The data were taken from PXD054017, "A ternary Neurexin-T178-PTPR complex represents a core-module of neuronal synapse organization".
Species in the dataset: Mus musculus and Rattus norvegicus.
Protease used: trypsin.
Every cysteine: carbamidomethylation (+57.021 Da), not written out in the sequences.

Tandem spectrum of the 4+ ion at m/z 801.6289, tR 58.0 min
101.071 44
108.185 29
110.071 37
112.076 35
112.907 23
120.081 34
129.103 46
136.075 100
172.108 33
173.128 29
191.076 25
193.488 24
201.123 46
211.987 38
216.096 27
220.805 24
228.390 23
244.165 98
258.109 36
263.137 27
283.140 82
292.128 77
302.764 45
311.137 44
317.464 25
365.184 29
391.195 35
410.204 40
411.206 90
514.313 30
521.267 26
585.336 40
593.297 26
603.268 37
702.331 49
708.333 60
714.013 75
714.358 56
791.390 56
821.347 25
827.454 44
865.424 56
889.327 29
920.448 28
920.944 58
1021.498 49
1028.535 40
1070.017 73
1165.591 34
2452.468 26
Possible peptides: {"LSQEYESIDPGQQFTWEHSNLEANK(fo)PK": 0.40}
Observed mass: 3202.486 Da
What each peak is:
101.071	Q immonium
110.071	H immonium
120.081	F immonium
129.103	y1-H2O
136.075	Y immonium
173.128	a2
201.123	b2
244.165	y2
283.140	int. PGQ
585.336	y5
603.268	b5-H2O
791.390	y13++
827.454	y7
920.448	y15-NH3++
920.944	y15-NH3++ 13C
1021.498	y17++
1028.535	y9
1070.017	y18++
1165.591	y10